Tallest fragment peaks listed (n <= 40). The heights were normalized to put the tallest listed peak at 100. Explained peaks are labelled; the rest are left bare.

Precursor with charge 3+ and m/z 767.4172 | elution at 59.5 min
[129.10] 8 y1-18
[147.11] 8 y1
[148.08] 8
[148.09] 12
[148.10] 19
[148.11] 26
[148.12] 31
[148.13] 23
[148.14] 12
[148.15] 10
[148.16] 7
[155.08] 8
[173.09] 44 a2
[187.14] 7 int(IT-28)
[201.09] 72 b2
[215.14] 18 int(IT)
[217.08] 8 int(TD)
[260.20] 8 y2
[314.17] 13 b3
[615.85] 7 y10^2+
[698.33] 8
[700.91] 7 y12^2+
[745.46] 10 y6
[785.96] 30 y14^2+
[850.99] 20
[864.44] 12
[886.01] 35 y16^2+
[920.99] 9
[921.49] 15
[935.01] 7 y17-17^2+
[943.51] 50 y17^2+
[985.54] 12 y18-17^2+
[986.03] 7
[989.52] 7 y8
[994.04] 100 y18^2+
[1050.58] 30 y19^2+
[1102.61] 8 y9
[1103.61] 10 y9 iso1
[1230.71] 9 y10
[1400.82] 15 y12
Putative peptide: AEITDAEGLGLKLEDRETVIK, probability 99%
Molecular formula: C99H170N26O36
Mass error: +1.2 ppm
Explained intensity: 70%
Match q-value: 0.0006
Source protein: Dynactin subunit 1 (DCTN1, Q14203)
Residues: 933-953
Stretches of unproven order: A1-E2, A6-E7, G8-L9, G10-L11, E14-D15, R16-V19

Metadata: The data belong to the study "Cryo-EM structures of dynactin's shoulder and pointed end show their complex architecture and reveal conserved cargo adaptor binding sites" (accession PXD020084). The analysed material came from Homo sapiens. Sample details: run type: fraction series; material: purified dynactin complex from brain; treatment: BS3 crosslinking; dose: 1.5 mM BS3; time: 2 hours crosslinking at 4 °C; extract: strong cation exchange crosslink enrichment; fraction: SCX fractions 22-23. Proteins were subjected to digestion with trypsin. Data acquired on Orbitrap Fusion Lumos.